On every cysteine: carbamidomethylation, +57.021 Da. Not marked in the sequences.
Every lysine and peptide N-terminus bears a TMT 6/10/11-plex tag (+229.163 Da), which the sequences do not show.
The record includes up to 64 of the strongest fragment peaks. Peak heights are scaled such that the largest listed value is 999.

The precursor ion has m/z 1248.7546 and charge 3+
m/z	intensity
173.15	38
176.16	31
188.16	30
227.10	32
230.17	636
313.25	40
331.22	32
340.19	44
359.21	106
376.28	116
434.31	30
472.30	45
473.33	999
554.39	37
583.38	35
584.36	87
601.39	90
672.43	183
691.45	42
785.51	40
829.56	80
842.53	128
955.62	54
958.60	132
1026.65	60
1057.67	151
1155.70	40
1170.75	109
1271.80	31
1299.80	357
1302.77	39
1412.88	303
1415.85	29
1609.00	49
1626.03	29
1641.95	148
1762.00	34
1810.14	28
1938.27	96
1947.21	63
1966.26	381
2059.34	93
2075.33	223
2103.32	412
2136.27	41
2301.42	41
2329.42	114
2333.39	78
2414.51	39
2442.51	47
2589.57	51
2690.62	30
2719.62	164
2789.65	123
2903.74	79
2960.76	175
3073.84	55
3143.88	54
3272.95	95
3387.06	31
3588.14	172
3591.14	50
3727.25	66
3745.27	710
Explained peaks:
473.33  y2
230.17  tag ion
2103.32  b12
1966.26  b11
1299.80  b7
1412.88  b8
2075.33  a12
672.43  y4
1057.67  b5
1641.95  y13
958.60  b4
842.53  y6
2789.65  b18
376.28  y1
2329.42  b14
1170.75  b6
359.21  b1
1938.27  a11
3272.95  y23
601.39  y3
584.36  y3-NH3
829.56  b3
1026.65  y8
955.62  y7
3143.88  b22
2589.57  b16
1609.00  b10
2442.51  b15
472.30  b2
340.19  internal ELP
691.45  internal PVKH
2136.27  y15
2301.42  a14
1155.70  y9
785.51  y5
2414.51  a15
1302.77  y10
554.39  internal PVK
583.38  y3-H2O
227.10  internal PE
331.22  a1
1271.80  a7
1415.85  y11
Match: EIKEVIELPVKHPELFEALGIAQPK (0.99)
Mods: only the fixed ones
Chemical formula: C164[13C]16H295N35[15N]4O45
Theoretical neutral mass: 3743.2412 Da
Error: +0.2 ppm
Bonds covered: 22 of 24
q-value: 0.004
From protein: 26S proteasome regulatory subunit 8 (PSMC5, P62195)
Precursor neutral mass: 3743.242 Da
Order taken from the database: P9-V10, P13-E14

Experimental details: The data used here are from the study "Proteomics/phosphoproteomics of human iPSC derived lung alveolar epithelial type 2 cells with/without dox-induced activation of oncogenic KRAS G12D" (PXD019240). The biological material was derived from Homo sapiens. Sample conditions: strain: iPSC line with NKX2-1 GFP and SFTPC tdTomato reporters; material: iPSC-derived alveolar epithelial type 2 cells; genotype: doxycycline-inducible KRAS G12D in AAVS1; extract: whole proteome; tmt mix: doxycycline vs vehicle. Protein cleavage by trypsin. Instrument used: Q Exactive HF-X. Fragment m/z values are singly charged equivalents where a charge could be assigned, and as recorded otherwise.